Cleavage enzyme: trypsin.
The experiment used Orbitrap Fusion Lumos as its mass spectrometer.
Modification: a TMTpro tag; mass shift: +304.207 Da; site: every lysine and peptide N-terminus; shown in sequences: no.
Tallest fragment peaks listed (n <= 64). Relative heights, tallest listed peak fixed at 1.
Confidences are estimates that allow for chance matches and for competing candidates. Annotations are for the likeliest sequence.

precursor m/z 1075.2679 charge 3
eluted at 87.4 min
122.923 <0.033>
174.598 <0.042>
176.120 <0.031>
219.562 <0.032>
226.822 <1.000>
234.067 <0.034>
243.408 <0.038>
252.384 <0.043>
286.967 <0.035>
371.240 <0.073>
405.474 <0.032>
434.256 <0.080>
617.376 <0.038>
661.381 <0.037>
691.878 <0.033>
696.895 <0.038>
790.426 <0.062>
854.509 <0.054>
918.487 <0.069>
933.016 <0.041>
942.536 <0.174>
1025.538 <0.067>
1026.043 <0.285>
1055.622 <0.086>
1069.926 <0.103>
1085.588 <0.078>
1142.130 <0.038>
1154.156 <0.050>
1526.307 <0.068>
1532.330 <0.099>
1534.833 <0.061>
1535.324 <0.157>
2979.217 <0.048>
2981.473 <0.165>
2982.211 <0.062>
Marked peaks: 942.536: y(8)+; 1055.622: y(9)+; 434.256: b(1)+; 371.240: y(3)+; 918.487: b(5)+; 790.426: b(4)+; 854.509: y(12)++; 617.376: y(5)+; 661.381: b(3)+
Interpretation: ELNEQLEENLGYKLPVEFVPVR, probability 0.90
PTMs: only the fixed ones | Elemental formula: C135[13C]14H237N31[15N]4O43 | Theoretical neutral mass: 3222.7786 Da | Precursor error: +1.0 ppm | Intensity explained: 20% | Backbone bonds with an ion: 9 of 21 | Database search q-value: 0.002 | Stretches of unproven order: L2-N3, L6-L10, G11-K13, P15-E17, F18-V19, P20-R22